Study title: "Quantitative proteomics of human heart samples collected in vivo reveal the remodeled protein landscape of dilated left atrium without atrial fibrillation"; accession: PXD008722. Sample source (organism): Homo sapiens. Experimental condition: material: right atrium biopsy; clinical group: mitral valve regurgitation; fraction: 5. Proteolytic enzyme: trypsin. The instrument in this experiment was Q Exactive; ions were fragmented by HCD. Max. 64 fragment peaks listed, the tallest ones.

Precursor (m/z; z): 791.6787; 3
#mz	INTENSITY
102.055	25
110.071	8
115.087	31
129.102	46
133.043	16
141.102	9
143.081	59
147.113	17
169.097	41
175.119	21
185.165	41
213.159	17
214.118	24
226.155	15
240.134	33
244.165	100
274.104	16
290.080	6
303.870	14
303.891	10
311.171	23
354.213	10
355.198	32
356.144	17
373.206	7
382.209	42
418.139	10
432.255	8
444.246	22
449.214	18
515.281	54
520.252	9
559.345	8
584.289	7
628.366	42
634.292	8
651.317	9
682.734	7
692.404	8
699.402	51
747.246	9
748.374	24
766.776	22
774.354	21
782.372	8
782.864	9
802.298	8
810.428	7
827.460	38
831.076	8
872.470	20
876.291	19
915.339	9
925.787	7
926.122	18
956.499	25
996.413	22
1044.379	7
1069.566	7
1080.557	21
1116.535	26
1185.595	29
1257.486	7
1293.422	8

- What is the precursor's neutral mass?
  2372.014 Da. Working: subtract the proton mass 1.00728 from the m/z, then multiply by 3.

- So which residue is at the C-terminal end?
  K, that is, lysine.

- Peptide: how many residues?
  A total of 22 residues.

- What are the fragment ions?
  y1 147.113, y2 244.165, y3 373.206, y4 444.246, y5 515.281, y6 628.366, y7 699.402, y8 827.460, y9 956.499, y10 1116.535, y17++ 996.413, b2 143.081, b3 214.118, b4 311.171, b5 382.209, b12 1257.486, y1-H2O 129.102, y2-H2O 226.155, y3-H2O 355.198, y8-NH3 810.428, a2 115.087, a5 354.213, AP-CO internal 141.102, AP internal 169.097, AAP internal 240.134, EC[Carbamidomethyl] internal 290.080, PEE internal 356.144, C[Carbamidomethyl]EQ internal 418.139, PEEEM[Oxidation]D internal 747.246, immonium E 102.055, immonium C(cam) 133.043

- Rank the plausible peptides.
  AAAPAPEEEM[Oxidation]DEC[Carbamidomethyl]EQALAAEPK (confidence 0.99)

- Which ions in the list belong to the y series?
  y1, y2, y3, y4, y5, y6, y7, y8, y9, y10 and y17.

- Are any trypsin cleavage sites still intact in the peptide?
  No.